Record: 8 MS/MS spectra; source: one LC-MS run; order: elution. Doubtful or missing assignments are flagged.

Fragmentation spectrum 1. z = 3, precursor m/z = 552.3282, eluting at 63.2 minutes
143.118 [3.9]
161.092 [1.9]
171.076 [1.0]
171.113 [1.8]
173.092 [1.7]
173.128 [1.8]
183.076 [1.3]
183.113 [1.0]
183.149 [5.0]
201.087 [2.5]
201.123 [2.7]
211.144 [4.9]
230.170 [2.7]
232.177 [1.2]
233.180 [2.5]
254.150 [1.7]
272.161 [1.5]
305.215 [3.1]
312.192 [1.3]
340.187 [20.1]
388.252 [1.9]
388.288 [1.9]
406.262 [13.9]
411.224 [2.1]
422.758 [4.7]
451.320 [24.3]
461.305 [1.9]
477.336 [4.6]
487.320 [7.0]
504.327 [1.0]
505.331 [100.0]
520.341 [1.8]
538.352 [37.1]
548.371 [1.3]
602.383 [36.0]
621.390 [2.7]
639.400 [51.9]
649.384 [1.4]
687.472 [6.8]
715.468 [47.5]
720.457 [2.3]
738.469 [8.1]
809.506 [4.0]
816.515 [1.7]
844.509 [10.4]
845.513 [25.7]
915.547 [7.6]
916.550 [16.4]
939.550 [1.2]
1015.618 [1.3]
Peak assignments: whole tag at 305.215, y1 at 451.320, y2 at 548.371
Interpretation: [TMTpro]-AVEATLMSPK[TMTpro] (0.50)
Neutral mass: 1653.963 Da
Likely interfering peptide: [TMTpro]-TVPIEAVTSK[TMTpro] (3+), giving b2 at 505.331, y2 at 538.352, b3 at 602.383, y3 at 639.400, b4 at 715.468, y4 at 738.469, y5 at 809.506, b5 at 844.509, b6 at 915.547

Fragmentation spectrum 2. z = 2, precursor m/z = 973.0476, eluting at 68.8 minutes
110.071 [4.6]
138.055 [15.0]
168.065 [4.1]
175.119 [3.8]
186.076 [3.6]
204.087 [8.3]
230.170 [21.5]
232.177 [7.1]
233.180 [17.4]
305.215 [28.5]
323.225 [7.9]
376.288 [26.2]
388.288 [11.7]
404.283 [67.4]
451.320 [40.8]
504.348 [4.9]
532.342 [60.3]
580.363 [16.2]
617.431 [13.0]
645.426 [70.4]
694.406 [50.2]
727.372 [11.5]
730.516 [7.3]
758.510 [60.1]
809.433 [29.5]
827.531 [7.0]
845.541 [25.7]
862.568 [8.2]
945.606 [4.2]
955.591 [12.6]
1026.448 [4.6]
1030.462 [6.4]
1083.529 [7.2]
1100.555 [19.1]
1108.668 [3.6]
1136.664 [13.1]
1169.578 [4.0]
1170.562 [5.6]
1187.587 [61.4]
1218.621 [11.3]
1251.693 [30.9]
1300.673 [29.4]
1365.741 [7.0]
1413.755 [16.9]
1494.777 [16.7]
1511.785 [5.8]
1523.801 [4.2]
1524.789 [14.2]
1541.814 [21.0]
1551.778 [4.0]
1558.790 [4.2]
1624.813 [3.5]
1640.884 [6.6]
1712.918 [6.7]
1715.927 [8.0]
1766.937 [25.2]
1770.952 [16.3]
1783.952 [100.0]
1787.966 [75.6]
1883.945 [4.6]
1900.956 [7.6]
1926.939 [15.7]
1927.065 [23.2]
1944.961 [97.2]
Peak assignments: whole tag at 305.215, a1 at 376.288, b1 at 404.283, y1 at 451.320, a2 at 504.348, b2 at 532.342, y2 at 580.363, a3 at 617.431, b3 at 645.426, y3 at 694.406, a4 at 730.516, b4 at 758.510, y4 at 809.433, b5-18 at 827.531, b5 at 845.541, b6-18 at 955.591, y6-17 at 1083.529, y6 at 1100.555, a7 at 1108.668, b7 at 1136.664, y7-18 at 1169.578, y7-17 at 1170.562, y7 at 1187.587, b8 at 1251.693, y8 at 1300.673, b9 at 1365.741, y9 at 1413.755, b10 at 1494.777, y10-18 at 1523.801, y10-17 at 1524.789, y10 at 1541.814
Interpretation: [TMTpro]-VQLLSQYDNEK[TMTpro] (0.99)
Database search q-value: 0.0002 | Neutral mass: 1944.081 Da | Order not shown by the fragments: Q6-Y7

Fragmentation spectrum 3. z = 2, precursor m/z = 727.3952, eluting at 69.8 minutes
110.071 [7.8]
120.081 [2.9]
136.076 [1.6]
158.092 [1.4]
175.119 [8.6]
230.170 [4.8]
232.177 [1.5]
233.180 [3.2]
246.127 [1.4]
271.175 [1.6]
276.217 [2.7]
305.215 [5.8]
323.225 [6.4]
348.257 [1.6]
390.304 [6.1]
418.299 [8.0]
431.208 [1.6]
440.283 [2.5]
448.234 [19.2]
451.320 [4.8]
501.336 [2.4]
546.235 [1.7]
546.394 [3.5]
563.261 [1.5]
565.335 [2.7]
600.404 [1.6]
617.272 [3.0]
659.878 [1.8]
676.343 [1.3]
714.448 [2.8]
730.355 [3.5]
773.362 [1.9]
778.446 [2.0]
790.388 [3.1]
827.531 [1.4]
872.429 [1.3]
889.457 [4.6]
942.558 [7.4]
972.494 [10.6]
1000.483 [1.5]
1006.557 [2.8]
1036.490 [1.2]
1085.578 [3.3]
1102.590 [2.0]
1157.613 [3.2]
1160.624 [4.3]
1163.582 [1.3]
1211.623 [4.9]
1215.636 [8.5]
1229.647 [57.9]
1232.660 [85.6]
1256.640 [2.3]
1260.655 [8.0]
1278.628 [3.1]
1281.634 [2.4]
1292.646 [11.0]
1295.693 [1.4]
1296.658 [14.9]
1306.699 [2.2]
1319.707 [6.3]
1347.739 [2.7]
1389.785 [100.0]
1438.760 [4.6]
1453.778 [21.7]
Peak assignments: y1-17 at 158.092, y1 at 175.119, y2-17 at 271.175, whole tag at 305.215, a1 at 390.304, b1 at 418.299, y3-17 at 431.208, y3 at 448.234, b2-64 at 501.336, y4-17 at 546.235, y4 at 563.261, b2 at 565.335, b3-64 at 600.404, y5 at 676.343, b4-64 at 714.448, y6-17 at 773.362, b4 at 778.446, y6 at 790.388, b5-64 at 827.531, y7-17 at 872.429, y7 at 889.457, b6-64 at 942.558, y8-64 at 972.494, b6 at 1006.557, y8 at 1036.490, b7-64 at 1102.590, prec at 1453.778
Interpretation: [TMTpro]-LM[Oxidation]VNLDC[Carbamidomethyl]IR (0.90)
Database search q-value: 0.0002 | Neutral mass: 1452.776 Da | Order not shown by the fragments: C7-I8

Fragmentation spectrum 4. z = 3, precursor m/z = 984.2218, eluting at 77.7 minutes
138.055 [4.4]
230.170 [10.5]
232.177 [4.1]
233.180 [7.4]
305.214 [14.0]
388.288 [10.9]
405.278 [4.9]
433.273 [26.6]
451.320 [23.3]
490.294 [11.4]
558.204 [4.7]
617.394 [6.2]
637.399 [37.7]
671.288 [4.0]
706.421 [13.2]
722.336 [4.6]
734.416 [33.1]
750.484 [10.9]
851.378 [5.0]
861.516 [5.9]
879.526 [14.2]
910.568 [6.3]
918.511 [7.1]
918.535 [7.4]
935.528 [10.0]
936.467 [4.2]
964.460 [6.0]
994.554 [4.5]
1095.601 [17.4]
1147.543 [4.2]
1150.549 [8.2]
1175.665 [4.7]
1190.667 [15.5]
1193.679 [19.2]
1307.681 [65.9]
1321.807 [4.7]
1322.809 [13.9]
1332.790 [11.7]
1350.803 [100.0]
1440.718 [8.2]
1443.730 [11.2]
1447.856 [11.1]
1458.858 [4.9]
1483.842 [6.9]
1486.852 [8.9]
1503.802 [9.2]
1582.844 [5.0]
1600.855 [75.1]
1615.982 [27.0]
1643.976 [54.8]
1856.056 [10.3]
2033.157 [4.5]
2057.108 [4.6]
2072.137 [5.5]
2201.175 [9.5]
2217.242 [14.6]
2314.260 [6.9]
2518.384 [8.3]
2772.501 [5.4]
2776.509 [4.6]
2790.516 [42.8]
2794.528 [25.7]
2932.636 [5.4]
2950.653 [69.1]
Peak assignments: whole tag at 305.214, a1 at 405.278, b1 at 433.273, y1 at 451.320, b2 at 490.294, int. PDTDE at 558.204, int. PSK[TMTpro] at 617.394, y2 at 637.399, int. PDTDEI at 671.288, a4 at 706.421, b4 at 734.416, y3 at 750.484, y4-18 at 861.516, y4 at 879.526, int. PSK[TMTpro]PPV at 910.568, y5 at 994.554, y6 at 1095.601, y8 at 1307.681, a7 at 1322.809, b7-18 at 1332.790, b7 at 1350.803, b8 at 1447.856, y10 at 1503.802, y11-18 at 1582.844, y11 at 1600.855, a10 at 1615.982, b10 at 1643.976, b12 at 1856.056, y12 at 2033.157, b14 at 2072.137, b15 at 2201.175, y14 at 2217.242, b16 at 2314.260, y17 at 2518.384, prec at 2950.653
Interpretation: [TMTpro]-QGPFPSK[TMTpro]PPVPDTDEIWK[TMTpro] (0.99)
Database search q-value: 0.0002 | Neutral mass: 2949.644 Da | Order not shown by the fragments: P3-F4, P5-S6, P9-V10, P11-D12

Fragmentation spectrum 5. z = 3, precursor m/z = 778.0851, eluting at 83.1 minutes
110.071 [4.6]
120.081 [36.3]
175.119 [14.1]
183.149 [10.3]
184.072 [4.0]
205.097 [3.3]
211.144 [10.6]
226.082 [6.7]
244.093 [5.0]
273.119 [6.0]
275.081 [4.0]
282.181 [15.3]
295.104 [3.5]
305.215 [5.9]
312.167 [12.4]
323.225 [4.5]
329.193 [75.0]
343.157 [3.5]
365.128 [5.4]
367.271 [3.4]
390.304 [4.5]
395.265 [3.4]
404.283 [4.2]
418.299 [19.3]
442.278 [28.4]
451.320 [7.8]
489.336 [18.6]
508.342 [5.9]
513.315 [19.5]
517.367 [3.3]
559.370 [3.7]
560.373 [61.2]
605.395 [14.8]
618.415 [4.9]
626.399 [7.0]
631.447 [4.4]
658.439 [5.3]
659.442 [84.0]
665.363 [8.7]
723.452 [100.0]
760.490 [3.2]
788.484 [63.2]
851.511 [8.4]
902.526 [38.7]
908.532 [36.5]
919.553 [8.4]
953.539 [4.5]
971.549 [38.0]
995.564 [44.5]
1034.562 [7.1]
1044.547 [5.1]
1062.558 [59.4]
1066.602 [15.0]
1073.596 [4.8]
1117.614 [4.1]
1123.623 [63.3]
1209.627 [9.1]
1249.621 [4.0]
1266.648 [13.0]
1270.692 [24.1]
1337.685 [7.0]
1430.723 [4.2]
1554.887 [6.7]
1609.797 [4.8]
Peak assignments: imm(F) at 120.081, y1 at 175.119, int. PL-28 at 183.149, int. FG at 205.097, int. PL at 211.144, int. EN-18 at 226.082, int. EN at 244.093, int. SGQ at 273.119, int. NC[Carbamidomethyl] at 275.081, int. PLA at 282.181, whole tag at 305.215, y3-17 at 312.167, y3 at 329.193, int. C[Carbamidomethyl]FG at 365.128, a1 at 390.304, int. PLAL at 395.265, b1 at 418.299, y4 at 442.278, b2 at 489.336, y5 at 513.315, b3 at 560.373, y6 at 626.399, a4 at 631.447, b4 at 659.442, y7 at 723.452, a5 at 760.490, b5 at 788.484, y8 at 851.511, b6 at 902.526, y9 at 908.532, y10 at 995.564, a7 at 1034.562, b7-18 at 1044.547, b7 at 1062.558, y11 at 1066.602, y12 at 1123.623, b8 at 1209.627, b9-17 at 1249.621, b9 at 1266.648, y13 at 1270.692, b10 at 1337.685, y14 at 1430.723, b13 at 1609.797
Interpretation: [TMTpro]-IAAVENC[Carbamidomethyl]FGASGQPLALPGR (0.99)
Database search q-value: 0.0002 | Neutral mass: 2331.233 Da | Order not shown by the fragments: P18-G19

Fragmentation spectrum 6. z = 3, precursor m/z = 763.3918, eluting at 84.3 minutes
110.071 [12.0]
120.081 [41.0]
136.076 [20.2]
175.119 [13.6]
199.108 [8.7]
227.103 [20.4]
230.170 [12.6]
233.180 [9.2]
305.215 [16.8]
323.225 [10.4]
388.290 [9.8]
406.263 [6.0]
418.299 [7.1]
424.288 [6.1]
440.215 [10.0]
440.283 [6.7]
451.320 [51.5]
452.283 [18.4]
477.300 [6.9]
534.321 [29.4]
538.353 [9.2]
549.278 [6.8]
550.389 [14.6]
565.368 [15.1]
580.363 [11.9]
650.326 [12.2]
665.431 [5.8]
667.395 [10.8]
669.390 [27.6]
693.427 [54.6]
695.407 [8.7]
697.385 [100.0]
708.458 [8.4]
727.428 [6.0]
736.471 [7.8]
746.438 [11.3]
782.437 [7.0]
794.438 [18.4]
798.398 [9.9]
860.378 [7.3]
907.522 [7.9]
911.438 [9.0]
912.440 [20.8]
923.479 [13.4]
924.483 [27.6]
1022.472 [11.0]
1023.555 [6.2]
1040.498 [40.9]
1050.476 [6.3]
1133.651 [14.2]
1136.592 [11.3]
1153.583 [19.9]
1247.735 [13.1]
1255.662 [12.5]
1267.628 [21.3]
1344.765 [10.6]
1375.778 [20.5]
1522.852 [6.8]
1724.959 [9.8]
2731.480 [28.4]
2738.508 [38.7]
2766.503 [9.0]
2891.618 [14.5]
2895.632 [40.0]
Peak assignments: imm(F) at 120.081, imm(Y) at 136.076, y1 at 175.119, whole tag at 305.215, b1 at 406.263, int. PEVN at 440.215, b2 at 477.300, b3 at 534.321, y4 at 549.278, y5 at 650.326, a4 at 669.390, b4 at 697.385, b5 at 794.438, y7 at 911.438, b6 at 923.479, y8-17 at 1022.472, b8 at 1136.592
Interpretation: [TMTpro]-TAGYPEVNIQNFTTSWR (0.99)
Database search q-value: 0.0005 | Neutral mass: 2287.154 Da | Order not shown by the fragments: V7-N8, I9-Q10, N11-F12, T14-W16

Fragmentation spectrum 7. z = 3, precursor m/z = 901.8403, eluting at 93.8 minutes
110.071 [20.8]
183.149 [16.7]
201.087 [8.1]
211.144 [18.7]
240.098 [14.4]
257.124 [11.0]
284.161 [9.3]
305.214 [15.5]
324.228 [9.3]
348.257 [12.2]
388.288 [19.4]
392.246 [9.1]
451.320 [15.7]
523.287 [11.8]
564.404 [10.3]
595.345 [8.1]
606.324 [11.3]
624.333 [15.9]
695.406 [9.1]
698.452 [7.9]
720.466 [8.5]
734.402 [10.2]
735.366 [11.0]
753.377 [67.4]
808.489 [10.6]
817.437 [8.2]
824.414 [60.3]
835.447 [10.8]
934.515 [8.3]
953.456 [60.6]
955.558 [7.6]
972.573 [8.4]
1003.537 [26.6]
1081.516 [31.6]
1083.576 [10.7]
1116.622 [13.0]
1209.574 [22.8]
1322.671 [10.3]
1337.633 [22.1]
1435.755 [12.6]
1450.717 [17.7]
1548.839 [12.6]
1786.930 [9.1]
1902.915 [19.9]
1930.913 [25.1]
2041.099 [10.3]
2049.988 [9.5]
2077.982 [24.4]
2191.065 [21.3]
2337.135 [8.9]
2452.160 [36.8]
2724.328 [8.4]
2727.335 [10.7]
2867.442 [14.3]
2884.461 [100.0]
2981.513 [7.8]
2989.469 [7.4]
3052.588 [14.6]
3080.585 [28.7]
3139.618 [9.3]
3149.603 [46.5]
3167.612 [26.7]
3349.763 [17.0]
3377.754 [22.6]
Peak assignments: whole tag at 305.214, a1 at 392.246, y1 at 451.320, y2 at 564.404, b4 at 734.402, b5-18 at 817.437, b5 at 835.447, b6 at 934.515, y6 at 972.573, b7-18 at 1003.537, b8-18 at 1116.622
Interpretation: [TMTpro]-DSQVTVSIILENQSSSFLK[TMTpro] (0.90)
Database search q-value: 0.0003 | Neutral mass: 2702.499 Da | Order not shown by the fragments: D1-V4, S7-Q13, S14-F17

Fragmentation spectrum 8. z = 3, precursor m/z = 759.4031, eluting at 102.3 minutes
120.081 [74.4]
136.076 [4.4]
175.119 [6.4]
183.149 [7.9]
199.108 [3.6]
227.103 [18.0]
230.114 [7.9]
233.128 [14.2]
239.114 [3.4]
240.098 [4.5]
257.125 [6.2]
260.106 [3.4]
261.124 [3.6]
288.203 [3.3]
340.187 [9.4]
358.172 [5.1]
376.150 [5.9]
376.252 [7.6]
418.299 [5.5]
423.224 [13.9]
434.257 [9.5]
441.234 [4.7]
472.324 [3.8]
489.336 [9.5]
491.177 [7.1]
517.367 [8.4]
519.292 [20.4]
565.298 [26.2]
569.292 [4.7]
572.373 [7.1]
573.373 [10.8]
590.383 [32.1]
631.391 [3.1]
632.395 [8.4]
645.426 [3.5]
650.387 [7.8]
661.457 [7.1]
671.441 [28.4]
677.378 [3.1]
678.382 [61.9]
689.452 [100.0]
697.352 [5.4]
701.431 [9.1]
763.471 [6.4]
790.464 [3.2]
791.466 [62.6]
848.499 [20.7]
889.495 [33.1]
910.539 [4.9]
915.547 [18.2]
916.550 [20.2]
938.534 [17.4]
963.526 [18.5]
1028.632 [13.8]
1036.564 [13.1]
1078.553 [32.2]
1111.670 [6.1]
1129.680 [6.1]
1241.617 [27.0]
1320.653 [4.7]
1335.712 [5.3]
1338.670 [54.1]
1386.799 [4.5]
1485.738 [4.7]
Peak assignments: imm(F) at 120.081, imm(Y) at 136.076, y1 at 175.119, int. QT at 230.114, int. PY-28 at 233.128, int. PY at 261.124, y2 at 288.203, int. PYD at 376.150, b1 at 434.257, y4 at 472.324, int. PYDD at 491.177, b2 at 565.298, y5 at 573.373, a3 at 650.387, b3 at 678.382, y6 at 701.431, a4 at 763.471, b4 at 791.466, y7 at 848.499, a5 at 910.539, b5 at 938.534, y8 at 963.526, y9 at 1078.553, y10 at 1241.617, y11-18 at 1320.653, y11 at 1338.670, y12 at 1485.738
Interpretation: [TMTpro]-EMLLFPYDDFQTAILR (0.99)
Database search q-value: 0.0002 | Neutral mass: 2275.187 Da | Order not shown by the fragments: A13-I14

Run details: Sample: Rattus norvegicus. Experimental condition: material: hippocampus; time: aged (70 weeks old at start); tmt mix: ethanol gavage and water gavage rats; fraction: 7. Proteolysis was carried out with trypsin. Recorded on Q Exactive HF.